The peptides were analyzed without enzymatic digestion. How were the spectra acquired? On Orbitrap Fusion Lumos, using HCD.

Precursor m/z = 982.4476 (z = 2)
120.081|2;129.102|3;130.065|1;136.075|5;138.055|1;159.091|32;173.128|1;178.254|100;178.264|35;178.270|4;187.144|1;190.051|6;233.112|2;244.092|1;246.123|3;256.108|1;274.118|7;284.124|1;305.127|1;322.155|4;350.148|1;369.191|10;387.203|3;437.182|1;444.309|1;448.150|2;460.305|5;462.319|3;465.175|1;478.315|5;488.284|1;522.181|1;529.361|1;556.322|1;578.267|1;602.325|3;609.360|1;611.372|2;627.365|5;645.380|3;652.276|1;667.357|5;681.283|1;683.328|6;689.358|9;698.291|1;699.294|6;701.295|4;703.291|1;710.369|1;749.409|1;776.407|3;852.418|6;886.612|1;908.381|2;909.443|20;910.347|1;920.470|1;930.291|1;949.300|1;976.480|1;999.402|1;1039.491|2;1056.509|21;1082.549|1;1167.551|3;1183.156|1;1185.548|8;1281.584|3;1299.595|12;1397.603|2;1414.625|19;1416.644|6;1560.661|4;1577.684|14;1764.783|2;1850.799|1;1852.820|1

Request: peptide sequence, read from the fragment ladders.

The precursor ion (m/z 982.4476, charge 2+) has a neutral mass of 1962.881 Da.

y ladder from the C-terminus, baseline water + proton = 19.018:
y2 233.112: +214.094 = a gap that fits D + V (order open)
y4 488.284: +255.172 = a gap that fits R + V (order open)
y5 602.325: +114.041 = N
y6 689.358: +87.033 = S
y7 852.418: +163.060 = Y
y8 909.443: +57.025 = G
y9 1056.509: +147.066 = F
y10 1185.548: +129.039 = E
y11 1299.595: +114.047 = N
y12 1414.625: +115.030 = D
y13 1577.684: +163.059 = Y
y15 1850.799: +273.115 = a gap that fits S + W (order open)
From the last y ion to the whole peptide (MH+): 113.09 = L/I

b-ion series, N-terminus onward, starting at 1.007 (a proton):
b ion 387.203: +386.196 = an unresolved gap
b ion 908.381: +521.178 = an unresolved gap

Sequence with mass gaps: L[gap 273.115]YDNEFGYSN[gap 255.172][gap 214.094]. L is written for L/I.

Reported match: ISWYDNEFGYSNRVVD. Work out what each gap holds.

The gap of 273.115 is SW, calculated 273.111.
The gap of 255.172 is RV, calculated 255.170.
The gap of 214.094 is VD, calculated 214.095.
Peptide mass: 1962.875 Da (calculated).

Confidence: near certain
Peak assignments:
y2	233.112
y4	488.284
y5	602.325
y6	689.358
y7	852.418
y8	909.443
y9	1056.509
y10	1185.548
y11	1299.595
y12	1414.625
y13	1577.684
y15	1850.799
b3	387.203
b7	908.381
y9-NH3	1039.491
y10-H2O	1167.551
y11-H2O	1281.584
y12-NH3	1397.603
y12-NH3 2+	699.294
y13-NH3	1560.661
b3-H2O	369.191
a2	173.128
int NE	244.092
int SW-CO	246.123
int SW-H2O	256.108
int SW	274.118
int WY-CO	322.155
int WY	350.148
int SWY	437.182
int WYD	465.175
int YDNE	522.181
F immonium	120.081
Y immonium	136.075
W immonium	159.091